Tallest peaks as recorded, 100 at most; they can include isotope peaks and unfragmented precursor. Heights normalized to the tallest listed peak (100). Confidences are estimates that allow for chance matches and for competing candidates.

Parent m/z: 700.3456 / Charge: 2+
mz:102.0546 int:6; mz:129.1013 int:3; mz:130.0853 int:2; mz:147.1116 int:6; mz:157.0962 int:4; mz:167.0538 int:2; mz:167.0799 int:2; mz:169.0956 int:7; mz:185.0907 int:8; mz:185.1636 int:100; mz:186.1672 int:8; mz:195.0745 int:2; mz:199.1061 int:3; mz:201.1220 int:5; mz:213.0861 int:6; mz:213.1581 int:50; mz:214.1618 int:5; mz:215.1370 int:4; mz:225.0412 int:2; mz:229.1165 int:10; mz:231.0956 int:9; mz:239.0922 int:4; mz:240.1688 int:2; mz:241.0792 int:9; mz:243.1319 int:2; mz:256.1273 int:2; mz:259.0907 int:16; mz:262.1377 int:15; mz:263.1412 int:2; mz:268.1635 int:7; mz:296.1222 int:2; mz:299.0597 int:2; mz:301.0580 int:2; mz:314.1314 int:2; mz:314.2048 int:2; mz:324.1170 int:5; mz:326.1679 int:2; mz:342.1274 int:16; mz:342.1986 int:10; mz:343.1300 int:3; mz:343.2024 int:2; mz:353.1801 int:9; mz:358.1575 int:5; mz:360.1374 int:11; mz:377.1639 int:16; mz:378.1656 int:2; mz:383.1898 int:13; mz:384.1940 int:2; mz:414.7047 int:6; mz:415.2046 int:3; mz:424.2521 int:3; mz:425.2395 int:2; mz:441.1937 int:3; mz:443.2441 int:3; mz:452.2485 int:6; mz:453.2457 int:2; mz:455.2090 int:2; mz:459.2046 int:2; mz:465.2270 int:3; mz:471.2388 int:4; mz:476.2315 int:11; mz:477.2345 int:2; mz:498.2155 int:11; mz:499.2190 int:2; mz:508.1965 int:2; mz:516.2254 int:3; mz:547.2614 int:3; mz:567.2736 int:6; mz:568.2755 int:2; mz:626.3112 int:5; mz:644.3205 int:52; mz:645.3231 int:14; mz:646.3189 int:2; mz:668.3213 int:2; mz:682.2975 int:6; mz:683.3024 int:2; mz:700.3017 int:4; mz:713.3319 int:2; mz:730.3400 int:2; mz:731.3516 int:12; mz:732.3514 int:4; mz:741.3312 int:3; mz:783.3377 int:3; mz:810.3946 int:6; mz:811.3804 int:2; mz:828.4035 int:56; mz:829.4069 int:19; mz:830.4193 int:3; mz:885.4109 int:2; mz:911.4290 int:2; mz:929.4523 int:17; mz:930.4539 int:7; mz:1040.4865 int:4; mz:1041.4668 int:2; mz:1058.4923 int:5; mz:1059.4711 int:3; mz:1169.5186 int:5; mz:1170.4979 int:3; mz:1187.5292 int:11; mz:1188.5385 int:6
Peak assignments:
a2 185.1636
y8 828.4035
y6 644.3205
b2 213.1581
y8+i 829.4069
y9 929.4523
y3 377.1639
int(EE) 259.0907
y2 262.1377
y6+i 645.3231
int(TPSP) 383.1898
y7 731.3516
y3-17 360.1374
y11 1187.5292
y4 476.2315
int(PAVDD) 498.2155
int(VE) 229.1165
b3 342.1986
int(PSPA) 353.1801
int(ET) 231.0956
int(EE-18) 241.0792
a2+i 186.1672
int(PS) 185.0907
int(PAV) 268.1635
int(PA) 169.0956
y9+i 930.4539
y8^2 414.7047
y11+i 1188.5385
y1 147.1116
int(PSPAV) 452.2485
int(PSPAVD) 567.2736
int(ET-18) 213.0861
imm E 102.0546
y8-18 810.3946
int(VE-28) 201.1220
y10 1058.4923
y11-18 1169.5186
int(VEE) 358.1575
y6-18 626.3112
b2+i 214.1618
y10-18 1040.4865
int(PS-28) 157.0962
b4 471.2388
y7+i 732.3514
y8^2+i 415.2046
y1-18 129.1013
y9^2 465.2270
a4 443.2441
int(TP) 199.1061
y11-17 1170.4979
y4-17 459.2046
int(PS-18) 167.0799
int(TPSP)+i 384.1940
y8-17 811.3804
y10-17 1041.4668
int(PSPAVD)+i 568.2755
int(PAVDD)+i 499.2190
y2+i 263.1412
b3+i 343.2024
int(SPA) 256.1273
y1-17 130.0853
y3+i 378.1656
y4+i 477.2345
a3 314.2048
Peptide candidates:
  LVEETPSPAVDDK 0.99
Modified residues: none
Calculated mass: 1398.6878 Da
Error: -8.0 ppm
Source protein: Biotin carboxylase (accC, A0A0K2GCB2)
Location: 238-250
Taxon: Nitrospira moscoviensis

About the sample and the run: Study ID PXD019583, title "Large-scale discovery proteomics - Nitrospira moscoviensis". Source species: Nitrospira moscoviensis. Deep discovery proteomics of the nitrite-oxidizing bacterium Nitrospira moscoviensis grown on nitrite in a membrane bioreactor, to confirm expression of a genome-scale metabolic model. A soluble/whole-cell protein digest was split into 8 high pH reversed-phase fractions, and a membrane protein fraction was digested with five protease schemes; each was injected in duplicate. Sample conditions: run type: fraction series; strain: M-1; genome: NZ_CP011801.1; material: cells; medium: NOB mineral salts medium with nitrite; setting: membrane bioreactor, steady state; extract: soluble protein fraction, high pH reversed-phase fractionated; fraction: high pH fraction 1. The sample was digested using trypsin. Instrument: Q Exactive.